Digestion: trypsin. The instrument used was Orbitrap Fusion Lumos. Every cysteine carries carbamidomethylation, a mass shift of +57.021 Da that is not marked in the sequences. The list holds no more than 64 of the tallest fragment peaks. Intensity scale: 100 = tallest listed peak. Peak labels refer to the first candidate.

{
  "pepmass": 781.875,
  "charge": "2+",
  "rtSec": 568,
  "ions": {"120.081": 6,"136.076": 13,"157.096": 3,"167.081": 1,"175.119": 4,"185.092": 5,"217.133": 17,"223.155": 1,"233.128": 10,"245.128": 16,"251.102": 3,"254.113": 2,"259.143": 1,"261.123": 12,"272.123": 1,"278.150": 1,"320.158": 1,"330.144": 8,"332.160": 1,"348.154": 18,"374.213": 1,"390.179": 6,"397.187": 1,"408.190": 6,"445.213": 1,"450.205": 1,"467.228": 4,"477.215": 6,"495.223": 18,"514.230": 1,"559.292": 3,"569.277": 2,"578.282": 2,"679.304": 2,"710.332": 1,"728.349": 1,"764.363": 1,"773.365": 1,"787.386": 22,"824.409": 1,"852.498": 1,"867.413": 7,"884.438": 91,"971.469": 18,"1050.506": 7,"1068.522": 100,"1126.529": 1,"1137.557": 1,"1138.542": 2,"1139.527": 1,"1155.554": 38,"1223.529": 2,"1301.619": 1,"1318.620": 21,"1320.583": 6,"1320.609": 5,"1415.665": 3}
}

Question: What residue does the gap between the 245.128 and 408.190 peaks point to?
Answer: The gap equals 163.062 and corresponds to tyrosine (Y), which has a residue mass of 163.063.

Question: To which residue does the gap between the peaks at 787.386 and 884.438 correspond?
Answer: Peak-to-peak difference 97.052; matches proline (P), residue mass 97.053.

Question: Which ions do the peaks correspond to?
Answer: 175.119 y1; 374.213 y4; 559.292 y6; 787.386 y8; 884.438 y9; 971.469 y10; 1068.522 y11; 1155.554 y12; 578.282 y12++; 1318.620 y13; 1415.665 y14; 245.128 b2; 408.190 b3; 495.223 b4; 679.304 b6; 867.413 y9-NH3; 1050.506 y11-H2O; 569.277 y12-H2O++; 390.179 b3-H2O; 477.215 b4-H2O; 217.133 a2; 467.228 a4; 773.365 parent-NH3++; 157.096 SP-CO internal; 167.081 SP-H2O internal; 185.092 SP internal; 233.128 PY-CO internal; 251.102 YS internal; 254.113 SPS-H2O internal; 261.123 PY internal; 272.123 SPS internal; 330.144 PYS-H2O internal; 348.154 PYS internal; 397.187 PPMA internal; 120.081 immonium F; 136.076 immonium Y

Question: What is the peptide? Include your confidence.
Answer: FPYSPSPPMANGAAR
Certainty: 99%

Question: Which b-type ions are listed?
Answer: b2, b3, b4 and b6.

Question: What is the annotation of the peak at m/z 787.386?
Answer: The ion at m/z 787.386 is y8, corresponding to the last 8 residues (PMANGAAR), charge 1+.

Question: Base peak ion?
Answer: m/z 1068.522 is y11: the last 11 residues (PSPPMANGAAR), charge 1+.